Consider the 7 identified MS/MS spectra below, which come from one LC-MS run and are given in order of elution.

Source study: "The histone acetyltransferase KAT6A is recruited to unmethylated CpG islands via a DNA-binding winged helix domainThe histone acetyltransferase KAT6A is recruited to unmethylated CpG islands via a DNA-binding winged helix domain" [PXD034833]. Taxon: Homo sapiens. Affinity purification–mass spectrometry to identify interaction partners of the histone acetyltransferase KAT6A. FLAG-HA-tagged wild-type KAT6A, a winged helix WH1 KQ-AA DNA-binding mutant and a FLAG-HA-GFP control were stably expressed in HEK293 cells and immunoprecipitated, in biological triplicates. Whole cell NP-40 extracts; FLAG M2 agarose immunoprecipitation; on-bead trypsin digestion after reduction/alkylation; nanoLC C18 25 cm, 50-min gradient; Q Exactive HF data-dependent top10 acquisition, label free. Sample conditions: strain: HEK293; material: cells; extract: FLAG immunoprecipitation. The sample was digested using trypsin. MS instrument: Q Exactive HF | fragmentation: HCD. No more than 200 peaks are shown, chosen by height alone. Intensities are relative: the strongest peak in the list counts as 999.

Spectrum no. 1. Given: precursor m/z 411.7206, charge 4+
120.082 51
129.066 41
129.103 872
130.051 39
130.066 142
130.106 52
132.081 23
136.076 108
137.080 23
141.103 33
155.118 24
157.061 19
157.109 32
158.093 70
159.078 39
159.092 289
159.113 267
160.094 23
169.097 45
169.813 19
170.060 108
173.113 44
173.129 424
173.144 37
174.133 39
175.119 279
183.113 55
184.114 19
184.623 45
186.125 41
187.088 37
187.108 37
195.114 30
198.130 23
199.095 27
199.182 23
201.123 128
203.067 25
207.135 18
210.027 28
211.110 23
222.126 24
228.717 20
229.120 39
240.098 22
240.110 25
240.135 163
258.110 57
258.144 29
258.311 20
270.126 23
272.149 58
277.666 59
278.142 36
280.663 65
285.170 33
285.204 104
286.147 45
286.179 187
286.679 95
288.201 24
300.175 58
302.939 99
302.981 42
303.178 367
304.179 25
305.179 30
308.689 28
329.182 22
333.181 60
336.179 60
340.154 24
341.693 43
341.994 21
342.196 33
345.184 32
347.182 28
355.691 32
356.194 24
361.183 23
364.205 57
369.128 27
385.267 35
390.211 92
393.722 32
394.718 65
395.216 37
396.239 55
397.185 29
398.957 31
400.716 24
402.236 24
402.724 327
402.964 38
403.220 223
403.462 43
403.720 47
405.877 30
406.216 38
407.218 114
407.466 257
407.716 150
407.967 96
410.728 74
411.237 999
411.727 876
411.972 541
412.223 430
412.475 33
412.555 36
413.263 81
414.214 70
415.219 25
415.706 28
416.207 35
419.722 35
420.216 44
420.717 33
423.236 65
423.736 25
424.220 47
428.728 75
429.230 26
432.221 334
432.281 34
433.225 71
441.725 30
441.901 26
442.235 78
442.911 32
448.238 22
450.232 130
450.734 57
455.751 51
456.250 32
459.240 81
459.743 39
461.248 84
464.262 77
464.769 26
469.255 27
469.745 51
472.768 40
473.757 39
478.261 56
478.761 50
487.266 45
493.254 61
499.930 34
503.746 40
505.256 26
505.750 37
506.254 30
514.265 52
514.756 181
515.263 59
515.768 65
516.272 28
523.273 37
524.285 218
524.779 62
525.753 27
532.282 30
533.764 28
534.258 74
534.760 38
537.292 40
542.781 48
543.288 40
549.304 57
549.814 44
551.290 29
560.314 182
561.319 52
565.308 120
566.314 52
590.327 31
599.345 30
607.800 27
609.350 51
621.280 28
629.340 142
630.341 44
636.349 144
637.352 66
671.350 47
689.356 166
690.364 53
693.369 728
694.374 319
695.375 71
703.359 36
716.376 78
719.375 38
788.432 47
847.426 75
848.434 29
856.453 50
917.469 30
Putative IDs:
#1 RKQWQEVEKEQR (prob. 0.98)
Elemental formula: C70H114N24O22
Mass error: -0.4 ppm
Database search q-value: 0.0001
Organism: Homo sapiens
Matched peaks:
* 175.119 = y1
* 303.178 = y2
* 432.221 = y3
* 560.314 = y4
* 280.663 = y4²⁺
* 689.356 = y5
* 345.184 = y5²⁺
* 788.432 = y6
* 394.718 = y6²⁺
* 917.469 = y7
* 459.240 = y7²⁺
* 523.273 = y8²⁺
* 285.204 = b2
* 207.135 = b3²⁺
* 599.345 = b4
* 300.175 = b4²⁺
* 364.205 = b5²⁺
* 856.453 = b6
* 428.728 = b6²⁺
* 478.261 = b7²⁺
* 542.781 = b8²⁺
* 671.350 = b10²⁺
* 157.109 = y1-H2O
* 158.093 = y1-NH3
* 285.170 = y2-H2O
* 286.147 = y2-NH3
* 414.214 = y3-H2O
* 272.149 = y4-NH3²⁺
* 336.179 = y5-H2O²⁺
* 450.232 = y7-H2O²⁺
* 514.265 = y8-H2O²⁺
* 514.756 = y8-NH3²⁺
* 607.800 = y9-NH3²⁺
* 396.239 = b3-NH3
* 198.130 = b3-H2O²⁺
* 355.691 = b5-NH3²⁺
* 419.722 = b6-H2O²⁺
* 420.216 = b6-NH3²⁺
* 469.255 = b7-H2O²⁺
* 469.745 = b7-NH3²⁺
* 385.267 = a3
* 407.218 = p-H2O⁴⁺
* 407.466 = p-NH3⁴⁺
* 159.092 = imm W
* 160.094 = imm W isotope
* 304.179 = y2 isotope
* 356.194 = b5-NH3²⁺ isotope
* 395.216 = y6²⁺ isotope
* 407.716 = p-NH3⁴⁺ isotope
* 407.967 = p-NH3⁴⁺ 2nd isotope
* 415.219 = y3-H2O isotope
* 420.717 = b6-NH3²⁺ isotope
* 429.230 = b6²⁺ isotope
* 433.225 = y3 isotope
* 450.734 = y7-H2O²⁺ isotope
* 459.743 = y7²⁺ isotope
* 478.761 = b7²⁺ isotope
* 561.319 = y4 isotope
* 690.364 = y5 isotope
Another precursor seems to contribute: SLGEKSPAASGAR/3 at m/z 410.89, with b2 201.123, b3 258.144, y4 390.211, y5 461.248, y6 532.282, y7 629.340, y8 716.376

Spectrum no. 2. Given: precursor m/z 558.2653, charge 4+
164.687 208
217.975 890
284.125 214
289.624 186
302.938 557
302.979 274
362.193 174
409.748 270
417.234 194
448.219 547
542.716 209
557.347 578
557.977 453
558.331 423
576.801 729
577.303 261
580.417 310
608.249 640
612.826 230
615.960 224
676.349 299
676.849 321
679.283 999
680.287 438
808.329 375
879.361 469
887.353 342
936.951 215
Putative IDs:
#1 TKIKADPDGPEAQAEAC[Carbamidomethyl]SGER (prob. 0.90)
Elemental formula: C90H148N28O36S
Mass error: -0.5 ppm
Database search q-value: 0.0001
Organism: Homo sapiens
Matched peaks:
* 448.219 = y4
* 608.249 = y5
* 679.283 = y6
* 808.329 = y7
* 879.361 = y8
* 576.801 = b11²⁺
* 676.349 = b13²⁺
* 284.125 = int(ADP)
* 577.303 = b11²⁺ isotope
* 676.849 = b13²⁺ isotope
* 680.287 = y6 isotope

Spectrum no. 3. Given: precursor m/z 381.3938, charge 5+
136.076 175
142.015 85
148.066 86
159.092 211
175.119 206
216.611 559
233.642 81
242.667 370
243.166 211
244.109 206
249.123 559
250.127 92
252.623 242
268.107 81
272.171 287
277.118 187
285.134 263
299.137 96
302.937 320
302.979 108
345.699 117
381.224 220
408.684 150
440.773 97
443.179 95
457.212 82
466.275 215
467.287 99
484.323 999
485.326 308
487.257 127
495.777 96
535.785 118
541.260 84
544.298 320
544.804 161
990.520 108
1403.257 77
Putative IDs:
#1 KC[Carbamidomethyl]GWFHPPANEIYRK (prob. 0.90)
Elemental formula: C88H127N25O21S
Mass error: -1.7 ppm
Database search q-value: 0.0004
Organism: Homo sapiens
Matched peaks:
* 466.275 = y3
* 233.642 = y3²⁺
* 990.520 = y8
* 495.777 = y8²⁺
* 544.298 = y9²⁺
* 408.684 = b6²⁺
* 457.212 = b7²⁺
* 541.260 = b9²⁺
* 345.699 = y5-H2O²⁺
* 487.257 = y8-NH3²⁺
* 535.785 = y9-NH3²⁺
* 136.076 = imm Y
* 159.092 = imm W
* 544.804 = y9²⁺ isotope

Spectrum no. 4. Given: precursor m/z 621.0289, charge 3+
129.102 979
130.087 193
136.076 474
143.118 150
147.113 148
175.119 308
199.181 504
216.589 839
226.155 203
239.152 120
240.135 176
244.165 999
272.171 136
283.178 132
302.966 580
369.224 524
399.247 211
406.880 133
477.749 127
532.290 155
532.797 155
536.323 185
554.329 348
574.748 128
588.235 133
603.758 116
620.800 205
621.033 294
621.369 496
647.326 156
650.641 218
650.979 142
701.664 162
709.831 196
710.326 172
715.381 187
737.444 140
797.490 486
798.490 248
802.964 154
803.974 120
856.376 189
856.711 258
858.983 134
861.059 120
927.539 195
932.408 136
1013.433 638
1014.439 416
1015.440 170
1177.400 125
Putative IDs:
#1 KQMVIDVLHPGKATVPK (prob. 0.90)
Elemental formula: C84H145N23O22S
Mass error: -0.4 ppm
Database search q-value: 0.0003
Organism: Homo sapiens
Matched peaks:
* 147.113 = y1
* 244.165 = y2
* 797.490 = y8
* 399.247 = y8²⁺
* 737.444 = y14²⁺
* 802.964 = y15²⁺
* 715.381 = b6
* 927.539 = b8
* 532.797 = b9²⁺
* 129.102 = y1-H2O
* 130.087 = y1-NH3
* 226.155 = y2-H2O
* 239.152 = b2-H2O
* 240.135 = b2-NH3
* 621.033 = p³⁺
* 283.178 = int(PGK)
* 554.329 = int(PGKATV)
* 621.369 = p³⁺ isotope
* 798.490 = y8 isotope

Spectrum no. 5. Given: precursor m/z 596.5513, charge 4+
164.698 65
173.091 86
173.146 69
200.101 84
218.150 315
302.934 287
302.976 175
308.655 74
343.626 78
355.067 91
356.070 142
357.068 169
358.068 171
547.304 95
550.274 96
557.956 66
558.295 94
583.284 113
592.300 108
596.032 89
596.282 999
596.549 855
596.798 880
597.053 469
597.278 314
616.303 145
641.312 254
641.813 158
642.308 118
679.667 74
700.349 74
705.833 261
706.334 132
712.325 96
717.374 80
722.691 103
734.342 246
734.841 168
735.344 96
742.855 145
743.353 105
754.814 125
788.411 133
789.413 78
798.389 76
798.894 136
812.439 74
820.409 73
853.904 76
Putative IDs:
#1 [Gln->pyro-Glu]-QSRLDELRGQDEGKAQELEAK (prob. 0.90)
Elemental formula: C98H163N31O38
Mass error: -0.6 ppm
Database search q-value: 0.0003
Organism: Homo sapiens
Matched peaks:
* 218.150 = y2
* 717.374 = y6
* 788.411 = y7
* 557.956 = y15³⁺
* 583.284 = b5
* 712.325 = b6
* 641.312 = b11²⁺
* 705.833 = b12²⁺
* 734.342 = b13²⁺
* 798.389 = b14²⁺
* 679.667 = b18³⁺
* 722.691 = b19³⁺
* 700.349 = y6-NH3
* 592.300 = p-NH3⁴⁺
* 596.549 = p⁴⁺
* 200.101 = int(AQ)
* 558.295 = y15³⁺ isotope
* 596.798 = p⁴⁺ isotope
* 597.053 = p⁴⁺ 2nd isotope
* 641.813 = b11²⁺ isotope
* 706.334 = b12²⁺ isotope
* 734.841 = b13²⁺ isotope
* 735.344 = b13²⁺ 2nd isotope
* 789.413 = y7 isotope
* 798.894 = b14²⁺ isotope

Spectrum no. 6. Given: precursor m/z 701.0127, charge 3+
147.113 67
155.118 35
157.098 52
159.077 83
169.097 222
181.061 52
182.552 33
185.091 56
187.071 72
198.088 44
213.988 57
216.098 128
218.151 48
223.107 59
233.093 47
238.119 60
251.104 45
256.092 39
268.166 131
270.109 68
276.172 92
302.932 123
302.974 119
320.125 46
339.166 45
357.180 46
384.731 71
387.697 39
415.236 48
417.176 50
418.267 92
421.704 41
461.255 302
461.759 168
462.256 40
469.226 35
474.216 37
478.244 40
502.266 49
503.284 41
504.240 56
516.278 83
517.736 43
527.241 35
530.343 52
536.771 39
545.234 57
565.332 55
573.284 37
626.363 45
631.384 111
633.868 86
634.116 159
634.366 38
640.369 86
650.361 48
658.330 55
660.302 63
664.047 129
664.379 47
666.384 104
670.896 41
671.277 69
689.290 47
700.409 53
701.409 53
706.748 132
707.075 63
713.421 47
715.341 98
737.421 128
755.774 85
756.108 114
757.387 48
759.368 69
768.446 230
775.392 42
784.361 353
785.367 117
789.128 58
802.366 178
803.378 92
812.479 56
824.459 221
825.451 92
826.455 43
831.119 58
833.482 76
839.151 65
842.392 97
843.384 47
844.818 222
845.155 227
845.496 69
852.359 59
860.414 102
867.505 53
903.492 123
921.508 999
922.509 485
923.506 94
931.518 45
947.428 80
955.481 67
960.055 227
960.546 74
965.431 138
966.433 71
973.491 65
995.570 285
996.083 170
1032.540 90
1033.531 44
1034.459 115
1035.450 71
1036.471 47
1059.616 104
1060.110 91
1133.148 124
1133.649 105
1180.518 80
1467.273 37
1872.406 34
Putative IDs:
#1 IPGDFGAGSYSQPSATFSLAK (prob. 0.98)
Elemental formula: C95H141N23O31
Mass error: -0.1 ppm
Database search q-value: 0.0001
Organism: Homo sapiens
Matched peaks:
* 147.113 = y1
* 218.151 = y2
* 418.267 = y4
* 565.332 = y5
* 666.384 = y6
* 737.421 = y7
* 824.459 = y8
* 921.508 = y9
* 461.255 = y9²⁺
* 268.166 = b3
* 658.330 = b7
* 715.341 = b8
* 802.366 = b9
* 965.431 = b10
* 1180.518 = b12
* 903.492 = y9-H2O
* 1032.540 = y10-NH3
* 516.278 = y10-H2O²⁺
* 784.361 = b9-H2O
* 947.428 = b10-H2O
* 1034.459 = b11-H2O
* 198.088 = int(AGS-H2O)
* 216.098 = int(AGS)
* 270.109 = int(PGD)
* 320.125 = int(GDF)
* 357.180 = int(PSAT)
* 417.176 = int(PGDF)
* 545.234 = int(PGDFGA)
* 461.759 = y9²⁺ isotope
* 462.256 = y9²⁺ 2nd isotope
* 785.367 = b9-H2O isotope
* 922.509 = y9 isotope
* 923.506 = y9 2nd isotope
* 966.433 = b10 isotope

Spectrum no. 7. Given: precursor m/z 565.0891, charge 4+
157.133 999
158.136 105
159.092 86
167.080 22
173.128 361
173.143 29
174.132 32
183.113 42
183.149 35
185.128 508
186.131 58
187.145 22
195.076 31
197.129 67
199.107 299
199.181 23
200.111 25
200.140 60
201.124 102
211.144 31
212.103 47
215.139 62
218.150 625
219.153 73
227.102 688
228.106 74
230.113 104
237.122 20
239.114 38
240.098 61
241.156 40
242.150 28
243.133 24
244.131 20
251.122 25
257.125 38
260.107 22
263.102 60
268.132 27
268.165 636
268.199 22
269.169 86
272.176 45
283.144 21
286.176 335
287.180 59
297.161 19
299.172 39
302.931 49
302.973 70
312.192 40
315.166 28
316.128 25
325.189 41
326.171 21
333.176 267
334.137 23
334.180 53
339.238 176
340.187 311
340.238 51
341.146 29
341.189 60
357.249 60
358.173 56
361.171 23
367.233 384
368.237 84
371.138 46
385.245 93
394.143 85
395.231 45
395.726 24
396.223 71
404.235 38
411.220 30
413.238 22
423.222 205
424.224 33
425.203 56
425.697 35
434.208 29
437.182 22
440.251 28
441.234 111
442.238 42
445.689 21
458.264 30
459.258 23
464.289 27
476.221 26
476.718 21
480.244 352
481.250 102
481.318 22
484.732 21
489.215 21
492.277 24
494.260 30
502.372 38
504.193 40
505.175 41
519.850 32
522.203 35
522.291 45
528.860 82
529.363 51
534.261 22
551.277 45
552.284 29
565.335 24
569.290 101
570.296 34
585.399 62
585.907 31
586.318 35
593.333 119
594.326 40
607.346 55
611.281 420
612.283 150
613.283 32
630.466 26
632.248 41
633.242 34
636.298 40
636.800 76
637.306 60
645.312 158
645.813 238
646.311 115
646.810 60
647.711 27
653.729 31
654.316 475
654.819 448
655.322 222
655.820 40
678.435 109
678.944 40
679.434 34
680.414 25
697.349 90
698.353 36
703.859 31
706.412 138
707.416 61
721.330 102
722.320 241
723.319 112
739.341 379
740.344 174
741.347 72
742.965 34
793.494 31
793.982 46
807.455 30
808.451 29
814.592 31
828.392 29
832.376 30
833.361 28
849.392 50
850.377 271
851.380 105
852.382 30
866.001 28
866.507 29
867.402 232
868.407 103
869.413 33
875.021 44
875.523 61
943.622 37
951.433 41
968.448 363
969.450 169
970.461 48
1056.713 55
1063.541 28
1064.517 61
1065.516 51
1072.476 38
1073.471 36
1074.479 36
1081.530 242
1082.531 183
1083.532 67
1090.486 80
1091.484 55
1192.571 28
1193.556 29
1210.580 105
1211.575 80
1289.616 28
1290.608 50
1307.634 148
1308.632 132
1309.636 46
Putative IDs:
#1 LANPLYTEWILEAIKKVKK (prob. 0.99)
Elemental formula: C108H177N25O27
Mass error: +1.2 ppm
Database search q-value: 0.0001
Organism: Homo sapiens
Matched peaks:
* 502.372 = y4
* 630.466 = y5
* 814.592 = y7
* 943.622 = y8
* 1056.713 = y9
* 528.860 = y9²⁺
* 585.399 = y10²⁺
* 678.435 = y11²⁺
* 742.965 = y12²⁺
* 793.494 = y13²⁺
* 875.021 = y14²⁺
* 653.729 = y16³⁺
* 185.128 = b2
* 299.172 = b3
* 396.223 = b4
* 357.249 = y3-NH3
* 519.850 = y9-H2O²⁺
* 492.277 = b5-NH3
* 157.133 = a2
* 159.092 = imm W
* 158.136 = a2 isotope
* 186.131 = b2 isotope
* 529.363 = y9²⁺ isotope
* 875.523 = y14²⁺ isotope
Another precursor seems to contribute: ALTVPELTQQMFDAK/3 at m/z 564.63, with y2 218.150, b3 286.176, y3 333.176, b4 385.245, y4 480.244, y6 739.341, y7 867.402, y8 968.448, y9 1081.530, y10 1210.580, y11 1307.634